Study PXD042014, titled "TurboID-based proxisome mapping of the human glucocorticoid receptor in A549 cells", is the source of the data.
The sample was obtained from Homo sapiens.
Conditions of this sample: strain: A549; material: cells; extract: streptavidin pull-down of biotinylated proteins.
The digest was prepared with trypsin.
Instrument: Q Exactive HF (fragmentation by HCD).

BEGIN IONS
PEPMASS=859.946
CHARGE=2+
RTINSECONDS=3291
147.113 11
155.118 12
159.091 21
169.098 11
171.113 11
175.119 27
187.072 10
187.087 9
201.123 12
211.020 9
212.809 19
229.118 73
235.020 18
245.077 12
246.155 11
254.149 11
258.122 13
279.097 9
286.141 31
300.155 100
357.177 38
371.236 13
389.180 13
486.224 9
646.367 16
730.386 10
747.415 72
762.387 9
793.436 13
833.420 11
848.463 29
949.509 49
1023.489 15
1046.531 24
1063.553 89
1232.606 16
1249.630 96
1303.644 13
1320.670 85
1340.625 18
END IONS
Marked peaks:
y1: 175.119
y2: 246.155
y6: 747.415
y7: 848.463
y8: 949.509
y9: 1063.553
y10: 1249.630
y11: 1320.670
b2: 229.118
b3: 300.155
y6-NH3: 730.386
y9-NH3: 1046.531
y11-NH3: 1303.644
a2: 201.123
int AV: 171.113
int DA: 187.072
int AW: 258.122
int DAV: 286.141
int DAVA: 357.177
int PYQ: 389.180
imm. W: 159.091
Assignment: IDAVAWNTTPYQLAR
Est. probability: 99%
Mods: none; Explained intensity: 77%; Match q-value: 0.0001; Protein match: Threonine--tRNA ligase, mitochondrial (TARS2, Q9BW92)